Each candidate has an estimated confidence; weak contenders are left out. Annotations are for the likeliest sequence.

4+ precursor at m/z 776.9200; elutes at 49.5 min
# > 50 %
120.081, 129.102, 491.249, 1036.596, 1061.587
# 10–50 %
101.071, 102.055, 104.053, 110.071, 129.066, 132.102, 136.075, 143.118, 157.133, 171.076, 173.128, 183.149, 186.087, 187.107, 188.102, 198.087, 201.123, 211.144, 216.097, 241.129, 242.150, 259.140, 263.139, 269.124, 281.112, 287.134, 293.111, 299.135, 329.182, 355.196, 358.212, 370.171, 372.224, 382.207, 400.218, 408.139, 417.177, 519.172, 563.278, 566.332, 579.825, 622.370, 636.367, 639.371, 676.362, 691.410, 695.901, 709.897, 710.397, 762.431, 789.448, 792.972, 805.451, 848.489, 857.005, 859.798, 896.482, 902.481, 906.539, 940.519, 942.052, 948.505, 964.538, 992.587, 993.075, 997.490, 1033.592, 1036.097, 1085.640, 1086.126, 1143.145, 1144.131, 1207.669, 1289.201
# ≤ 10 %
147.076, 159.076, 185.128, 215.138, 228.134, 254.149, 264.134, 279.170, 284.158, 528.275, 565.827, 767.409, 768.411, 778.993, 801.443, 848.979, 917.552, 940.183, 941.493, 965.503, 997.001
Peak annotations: 563.278 (y5) | 676.362 (y6) | 789.448 (y7) | 917.552 (y8) | 792.972 (y14++) | 857.005 (y15++) | 906.539 (y16++) | 942.052 (y17++) | 992.587 (y18++) | 1036.097 (y19++) | 1085.640 (y20++) | 1143.145 (y21++) | 762.431 (y21+++) | 1207.669 (y22++) | 805.451 (y22+++) | 1289.201 (y23++) | 859.798 (y23+++) | 902.481 (y24+++) | 940.183 (y25+++) | 129.066 (b2) | 216.097 (b3) | 287.134 (b4) | 400.218 (b5) | 528.275 (b6) | 848.489 (y15-NH3++) | 198.087 (b3-H2O) | 269.124 (b4-H2O) | 382.207 (b5-H2O) | 101.071 (a2) | 188.102 (a3) | 259.140 (a4) | 372.224 (a5) | 329.182 (internal GSAL) | 408.139 (internal YED) | 102.055 (immonium E) | 136.075 (immonium Y) | 940.519 (y25+++ isotope) | 1036.596 (y19++ isotope)
Proposed peptide: AGSALQYEDVSTAVQNLQKALKLLTTGRE (prob. 99%)
Precursor mass error: -0.1 ppm
Explained intensity: 42%
Taxon: Homo sapiens
Precursor neutral mass: 3103.651 Da
Residues the ladder does not order: A1-G2, N16-L21, T25-E29

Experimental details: Origin (species): Homo sapiens. Ion dissociation was performed by HCD.